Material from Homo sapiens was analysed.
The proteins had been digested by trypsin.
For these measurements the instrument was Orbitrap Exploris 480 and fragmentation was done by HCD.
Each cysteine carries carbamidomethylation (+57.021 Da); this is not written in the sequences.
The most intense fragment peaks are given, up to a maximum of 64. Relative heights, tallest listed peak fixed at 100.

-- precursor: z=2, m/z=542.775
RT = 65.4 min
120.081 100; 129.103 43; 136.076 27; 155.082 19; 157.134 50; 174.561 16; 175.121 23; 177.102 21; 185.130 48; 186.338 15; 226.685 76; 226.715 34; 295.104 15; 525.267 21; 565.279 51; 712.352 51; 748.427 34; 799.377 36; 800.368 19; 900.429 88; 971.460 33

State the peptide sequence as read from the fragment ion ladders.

Charge 2+ and m/z 542.775 put the neutral mass of the precursor at 1083.535 Da.

Series: y; read from: C-terminus; start: water plus a proton (19.018):
y1 175.121: +156.103 = R
y? 565.279: +390.158 = a gap (residues unknown)
y? 712.352: +147.073 = F
y? 799.377: +87.025 = S
y? 900.429: +101.052 = T
y? 971.460: +71.031 = A
Gap from the last y ion to MH+: 113.08 = L/I

These singly charged ions give only part of the sequence: LATSF<390.158>R. Mass does not tell L from I, so L stands for either.

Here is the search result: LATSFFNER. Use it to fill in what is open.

390.158 Da is FNE, whose residues add up to 390.154.
Peptide mass: 1083.535 Da (calculated).

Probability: 99%
Annotated peaks: {"y1": 175.121, "y4": 565.279, "y5": 712.352, "y6": 799.377, "y7": 900.429, "y8": 971.460, "b2": 185.130, "a2": 157.134, "Imm-F": 120.081}